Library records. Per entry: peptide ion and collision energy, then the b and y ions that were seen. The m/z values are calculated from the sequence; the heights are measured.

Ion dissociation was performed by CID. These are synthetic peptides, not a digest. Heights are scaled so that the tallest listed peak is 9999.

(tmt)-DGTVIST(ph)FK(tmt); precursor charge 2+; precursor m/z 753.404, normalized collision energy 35
{"mz": 345.20, "i": 300} [b1]
{"mz": 376.28, "i": 500} [y1]
{"mz": 402.22, "i": 200} [b2]
{"mz": 503.27, "i": 100} [b3]
{"mz": 523.34, "i": 1100} [y2]
{"mz": 602.33, "i": 300} [b4]
{"mz": 704.36, "i": 9999} [y3]
{"mz": 715.42, "i": 400} [b5]
{"mz": 1161.61, "i": 200} [y8]

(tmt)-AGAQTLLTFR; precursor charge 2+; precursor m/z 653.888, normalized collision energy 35
{"mz": 301.21, "i": 2900} [b1]
{"mz": 322.19, "i": 1000} [y2]
{"mz": 358.23, "i": 2099} [b2]
{"mz": 423.24, "i": 1200} [y3]
{"mz": 429.27, "i": 3200} [b3]
{"mz": 475.28, "i": 300} [y8^2]
{"mz": 536.32, "i": 1600} [y4]
{"mz": 557.32, "i": 4299} [b4]
{"mz": 658.37, "i": 5600} [b5]
{"mz": 750.45, "i": 2400} [y6]
{"mz": 771.46, "i": 9999} [b6]
{"mz": 878.51, "i": 2500} [y7]
{"mz": 884.54, "i": 8300} [b7]
{"mz": 949.55, "i": 1700} [y8]
{"mz": 985.59, "i": 4299} [b8]
{"mz": 1006.57, "i": 8197} [y9]
{"mz": 1132.66, "i": 1600} [b9]

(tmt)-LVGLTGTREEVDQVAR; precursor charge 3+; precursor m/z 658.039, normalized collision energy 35
{"mz": 246.16, "i": 100} [y2]
{"mz": 343.25, "i": 1300} [b1]
{"mz": 344.19, "i": 200} [y6^2]
{"mz": 345.22, "i": 200} [y3]
{"mz": 442.32, "i": 800} [b2]
{"mz": 473.28, "i": 6899} [y4]
{"mz": 499.34, "i": 700} [b3]
{"mz": 514.33, "i": 600} [b8^2]
{"mz": 551.29, "i": 200} [y9^2]
{"mz": 578.85, "i": 400} [b9^2]
{"mz": 588.31, "i": 1100} [y5]
{"mz": 601.81, "i": 200} [y10^2]
{"mz": 612.43, "i": 1400} [b4]
{"mz": 630.32, "i": 500} [y11^2]
{"mz": 643.37, "i": 3300} [b10^2]
{"mz": 680.84, "i": 300} [y12^2]
{"mz": 687.38, "i": 1300} [y6]
{"mz": 692.90, "i": 800} [b11^2]
{"mz": 713.48, "i": 800} [b5]
{"mz": 737.39, "i": 200} [y13^2]
{"mz": 750.42, "i": 9999} [b12^2]
{"mz": 765.90, "i": 800} [y14^2]
{"mz": 770.50, "i": 400} [b6]
{"mz": 814.45, "i": 3701} [b13^2]
{"mz": 815.43, "i": 3100} [y15^2]
{"mz": 816.42, "i": 1200} [y7]
{"mz": 863.98, "i": 1300} [b14^2]
{"mz": 871.55, "i": 1000} [b7]
{"mz": 899.50, "i": 3200} [b15^2]
{"mz": 945.46, "i": 900} [y8]
{"mz": 1156.69, "i": 300} [b9]

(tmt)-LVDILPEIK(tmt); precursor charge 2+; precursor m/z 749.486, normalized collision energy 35
{"mz": 343.25, "i": 1800} [b1]
{"mz": 376.28, "i": 1700} [y1]
{"mz": 414.77, "i": 300} [y5^2]
{"mz": 442.32, "i": 1500} [b2]
{"mz": 489.36, "i": 1899} [y2]
{"mz": 557.35, "i": 8900} [b3]
{"mz": 618.40, "i": 300} [y3]
{"mz": 670.43, "i": 4399} [b4]
{"mz": 715.46, "i": 9999} [y4]
{"mz": 783.52, "i": 6401} [b5]
{"mz": 828.54, "i": 3000} [y5]
{"mz": 880.57, "i": 100} [b6]
{"mz": 941.62, "i": 5400} [y6]
{"mz": 1009.61, "i": 1200} [b7]
{"mz": 1056.65, "i": 1999} [y7]
{"mz": 1122.70, "i": 800} [b8]
{"mz": 1155.72, "i": 1800} [y8]

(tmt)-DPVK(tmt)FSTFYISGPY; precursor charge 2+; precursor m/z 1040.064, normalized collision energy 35
{"mz": 345.20, "i": 1000} [b1]
{"mz": 423.19, "i": 100} [y4]
{"mz": 541.32, "i": 100} [b3]
{"mz": 617.37, "i": 600} [b7^2]
{"mz": 690.90, "i": 3601} [b8^2]
{"mz": 699.33, "i": 200} [y6]
{"mz": 772.43, "i": 9999} [b9^2]
{"mz": 819.44, "i": 200} [y12^2]
{"mz": 828.97, "i": 7699} [b10^2]
{"mz": 846.40, "i": 100} [y7]
{"mz": 872.49, "i": 5000} [b11^2]
{"mz": 898.58, "i": 400} [b4]
{"mz": 901.00, "i": 2099} [b12^2]
{"mz": 949.53, "i": 500} [b13^2]
{"mz": 1045.64, "i": 300} [b5]
{"mz": 1132.68, "i": 200} [b6]
{"mz": 1233.72, "i": 300} [b7]
{"mz": 1380.79, "i": 700} [b8]
{"mz": 1538.81, "i": 200} [y11]
{"mz": 1543.86, "i": 800} [b9]
{"mz": 1656.94, "i": 700} [b10]
{"mz": 1734.93, "i": 1100} [y13]
{"mz": 1743.97, "i": 200} [b11]
{"mz": 1800.99, "i": 300} [b12]

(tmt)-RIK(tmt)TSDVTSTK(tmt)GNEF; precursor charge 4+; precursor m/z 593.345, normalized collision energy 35
{"mz": 295.13, "i": 100} [y2]
{"mz": 387.24, "i": 4799} [b6^3]
{"mz": 420.27, "i": 400} [b7^3]
{"mz": 453.95, "i": 1300} [b8^3]
{"mz": 462.75, "i": 200} [y6^2]
{"mz": 466.19, "i": 200} [y4]
{"mz": 482.96, "i": 1100} [b9^3]
{"mz": 506.27, "i": 200} [y7^2]
{"mz": 516.64, "i": 900} [b10^3]
{"mz": 556.79, "i": 400} [y8^2]
{"mz": 580.36, "i": 1500} [b6^2]
{"mz": 629.90, "i": 1300} [b7^2]
{"mz": 635.73, "i": 6000} [b11^3]
{"mz": 654.74, "i": 2099} [b12^3]
{"mz": 680.42, "i": 1300} [b8^2]
{"mz": 692.75, "i": 7201} [b13^3]
{"mz": 723.94, "i": 600} [b9^2]
{"mz": 735.77, "i": 9999} [b14^3]
{"mz": 774.46, "i": 200} [b10^2]
{"mz": 823.45, "i": 300} [y5]
{"mz": 924.50, "i": 200} [y6]
{"mz": 1011.53, "i": 100} [y7]
{"mz": 1211.65, "i": 200} [y9]

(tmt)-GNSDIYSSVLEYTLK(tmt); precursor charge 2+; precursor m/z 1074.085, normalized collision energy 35
{"mz": 376.28, "i": 2600} [y1]
{"mz": 401.23, "i": 400} [b2]
{"mz": 488.27, "i": 600} [b3]
{"mz": 489.36, "i": 1999} [y2]
{"mz": 590.41, "i": 1999} [y3]
{"mz": 591.35, "i": 800} [y8^2]
{"mz": 603.29, "i": 9999} [b4]
{"mz": 716.38, "i": 3000} [b5]
{"mz": 753.47, "i": 4199} [y4]
{"mz": 879.44, "i": 2700} [b6]
{"mz": 882.51, "i": 2600} [y5]
{"mz": 930.99, "i": 100} [y14^2]
{"mz": 966.47, "i": 1500} [b7]
{"mz": 995.60, "i": 3899} [y6]
{"mz": 1053.51, "i": 1200} [b8]
{"mz": 1094.67, "i": 1000} [y7]
{"mz": 1152.57, "i": 2099} [b9]
{"mz": 1181.70, "i": 1899} [y8]
{"mz": 1265.66, "i": 2199} [b10]
{"mz": 1268.73, "i": 2600} [y9]
{"mz": 1394.70, "i": 2800} [b11]
{"mz": 1431.79, "i": 2900} [y10]
{"mz": 1544.88, "i": 3300} [y11]
{"mz": 1557.76, "i": 1200} [b12]
{"mz": 1658.81, "i": 600} [b13]
{"mz": 1659.90, "i": 1000} [y12]
{"mz": 1746.94, "i": 300} [y13]
{"mz": 1771.90, "i": 400} [b14]
{"mz": 1860.98, "i": 100} [y14]

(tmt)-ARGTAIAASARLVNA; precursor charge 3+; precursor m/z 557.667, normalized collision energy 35
{"mz": 204.10, "i": 202} [y2]
{"mz": 229.16, "i": 202} [b2^2]
{"mz": 257.67, "i": 202} [b3^2]
{"mz": 301.21, "i": 303} [b1]
{"mz": 308.19, "i": 404} [b4^2]
{"mz": 322.20, "i": 101} [y6^2]
{"mz": 343.71, "i": 1111} [b5^2]
{"mz": 400.25, "i": 1515} [b6^2]
{"mz": 401.23, "i": 202} [y8^2]
{"mz": 435.77, "i": 2323} [b7^2]
{"mz": 436.75, "i": 606} [y9^2]
{"mz": 457.31, "i": 1212} [b2]
{"mz": 471.29, "i": 2727} [b8^2]
{"mz": 493.29, "i": 202} [y10^2]
{"mz": 514.33, "i": 3635} [b3]
{"mz": 528.81, "i": 9999} [y11^2]
{"mz": 550.32, "i": 303} [b10^2]
{"mz": 572.35, "i": 303} [y5]
{"mz": 607.85, "i": 202} [y13^2]
{"mz": 615.38, "i": 202} [b4]
{"mz": 628.38, "i": 505} [b11^2]
{"mz": 643.39, "i": 707} [y6]
{"mz": 684.92, "i": 505} [b12^2]
{"mz": 686.41, "i": 606} [b5]
{"mz": 730.42, "i": 1817} [y7]
{"mz": 734.45, "i": 1515} [b13^2]
{"mz": 791.47, "i": 606} [b14^2]
{"mz": 799.50, "i": 606} [b6]
{"mz": 801.46, "i": 1817} [y8]
{"mz": 870.54, "i": 202} [b7]
{"mz": 872.49, "i": 1413} [y9]
{"mz": 941.57, "i": 202} [b8]
{"mz": 985.58, "i": 303} [y10]

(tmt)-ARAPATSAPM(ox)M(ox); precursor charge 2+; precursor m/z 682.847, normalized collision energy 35
{"mz": 410.14, "i": 4167} [y3]
{"mz": 478.28, "i": 833} [b8^2]
{"mz": 526.81, "i": 833} [b9^2]
{"mz": 568.21, "i": 833} [y5]
{"mz": 600.32, "i": 2500} [b10^2]
{"mz": 884.52, "i": 833} [b7]
{"mz": 955.55, "i": 9999} [b8]

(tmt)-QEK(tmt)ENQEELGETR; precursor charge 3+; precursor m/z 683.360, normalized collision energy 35
{"mz": 276.17, "i": 2600} [y2]
{"mz": 358.23, "i": 300} [b1]
{"mz": 422.77, "i": 400} [b3^2]
{"mz": 462.23, "i": 400} [y4]
{"mz": 487.27, "i": 2199} [b2]
{"mz": 544.31, "i": 1000} [b5^2]
{"mz": 575.31, "i": 1200} [y5]
{"mz": 608.34, "i": 1500} [b6^2]
{"mz": 672.86, "i": 1400} [b7^2]
{"mz": 704.36, "i": 600} [y6]
{"mz": 737.38, "i": 4199} [b8^2]
{"mz": 781.40, "i": 700} [y11^2]
{"mz": 793.92, "i": 1999} [b9^2]
{"mz": 822.44, "i": 1899} [b10^2]
{"mz": 833.40, "i": 400} [y7]
{"mz": 845.93, "i": 400} [y12^2]
{"mz": 886.96, "i": 9999} [b11^2]
{"mz": 937.48, "i": 1300} [b12^2]
{"mz": 961.46, "i": 300} [y8]
{"mz": 973.57, "i": 100} [b4]
{"mz": 1075.50, "i": 500} [y9]
{"mz": 1204.54, "i": 100} [y10]

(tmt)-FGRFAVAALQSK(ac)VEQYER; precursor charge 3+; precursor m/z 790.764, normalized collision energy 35
{"mz": 295.68, "i": 300} [b3^2]
{"mz": 298.15, "i": 200} [y4^2]
{"mz": 304.16, "i": 400} [y2]
{"mz": 369.22, "i": 500} [b4^2]
{"mz": 404.74, "i": 500} [b5^2]
{"mz": 454.27, "i": 200} [b6^2]
{"mz": 467.22, "i": 1600} [y3]
{"mz": 489.79, "i": 2500} [b7^2]
{"mz": 525.31, "i": 6201} [b8^2]
{"mz": 540.77, "i": 100} [y8^2]
{"mz": 581.85, "i": 3501} [b9^2]
{"mz": 590.36, "i": 1200} [b3]
{"mz": 595.28, "i": 5097} [y4]
{"mz": 604.80, "i": 300} [y9^2]
{"mz": 645.88, "i": 9999} [b10^2]
{"mz": 661.34, "i": 100} [y10^2]
{"mz": 689.40, "i": 3501} [b11^2]
{"mz": 724.33, "i": 6699} [y5]
{"mz": 737.43, "i": 700} [b4]
{"mz": 774.45, "i": 7997} [b12^2]
{"mz": 781.91, "i": 1200} [y13^2]
{"mz": 808.47, "i": 500} [b5]
{"mz": 817.43, "i": 100} [y14^2]
{"mz": 823.39, "i": 7797} [y6]
{"mz": 888.50, "i": 4899} [b14^2]
{"mz": 890.97, "i": 1400} [y15^2]
{"mz": 907.54, "i": 500} [b6]
{"mz": 952.53, "i": 5297} [b15^2]
{"mz": 969.02, "i": 300} [y16^2]
{"mz": 978.57, "i": 1700} [b7]
{"mz": 993.50, "i": 2900} [y7]
{"mz": 997.53, "i": 700} [y17^2]
{"mz": 1034.06, "i": 600} [b16^2]
{"mz": 1049.61, "i": 2099} [b8]
{"mz": 1080.53, "i": 9398} [y8]
{"mz": 1098.59, "i": 6098} [b17^2]
{"mz": 1162.69, "i": 2199} [b9]
{"mz": 1208.59, "i": 2199} [y9]
{"mz": 1290.75, "i": 800} [b10]
{"mz": 1321.67, "i": 800} [y10]
{"mz": 1377.78, "i": 700} [b11]
{"mz": 1463.75, "i": 200} [y12]
{"mz": 1776.00, "i": 300} [b14]